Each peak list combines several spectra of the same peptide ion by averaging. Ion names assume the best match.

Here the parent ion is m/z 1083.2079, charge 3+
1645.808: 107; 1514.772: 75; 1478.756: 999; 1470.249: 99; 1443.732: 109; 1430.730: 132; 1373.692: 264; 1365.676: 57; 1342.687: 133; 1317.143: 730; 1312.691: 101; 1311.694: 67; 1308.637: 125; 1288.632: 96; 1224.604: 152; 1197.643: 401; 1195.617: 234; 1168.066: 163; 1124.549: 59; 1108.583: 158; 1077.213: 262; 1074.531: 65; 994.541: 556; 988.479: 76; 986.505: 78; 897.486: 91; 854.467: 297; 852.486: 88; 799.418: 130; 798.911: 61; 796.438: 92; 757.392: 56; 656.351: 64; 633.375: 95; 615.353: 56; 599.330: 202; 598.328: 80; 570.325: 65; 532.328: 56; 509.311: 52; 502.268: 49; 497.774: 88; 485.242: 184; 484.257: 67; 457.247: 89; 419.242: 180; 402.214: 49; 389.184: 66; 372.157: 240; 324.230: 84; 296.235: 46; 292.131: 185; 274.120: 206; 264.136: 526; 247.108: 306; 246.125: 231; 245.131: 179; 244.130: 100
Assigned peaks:
- y3+ +PFR, 419.242
- y4+ +L, 532.328
- y5+ +T, 633.375
- y6+ +Y, 796.438
- y7+ +T, 897.486
- y8+ +P, 994.541
- y8++, 497.774
- y9+ +N, 1108.583
- y10+ +S, 1195.617
- y11+ +F, 1342.687
- y12+ +T, 1443.732
- y13+ +A, 1514.772
- y14+ +M, 1645.808
- y19++, 1124.549
- y20++ +S, 1168.066
- y21++ +L, 1224.604
- y22++ +Q, 1288.632
- y23++ +G, 1317.143
- y24++ +I, 1373.692
- y26++ +PL, 1478.756
- b2+ +QY, 292.131
- b3+ +P, 389.184
- b4+ +L, 502.268
- b5+ +I, 615.353
- y3-NH3+, 402.214
- y23-NH3++, 1308.637
- y26-NH3++, 1470.249
- b2-H2O+, 274.120
- b3-NH3+, 372.157
- b4-H2O+, 484.257
- b4-NH3+, 485.242
- a2+, 264.136
- precursor-H2O+++, 1077.213
- int(PF), 245.131
- int(PLI), 324.230
- int(PLIGQ), 509.311
Rank 1: QYPLIGQLSTTREDMATFSNPTYTLPFR (confident)
Modified residues: none; Molecular formula: C146H223N37O45S; Monoisotopic mass: 3246.6019 Da; Share of listed intensity explained: 71%; Backbone bonds with an ion: 20 of 27; Protein match: D-alanyl-D-alanine endopeptidase (pbpG, P0AFI5); Position in protein: 187-214; Species: Escherichia coli; Residues whose order the peaks leave open: Q1-Y2, T10-D14, P26-R28

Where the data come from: Organism(s): Escherichia coli. Frag. method: HCD.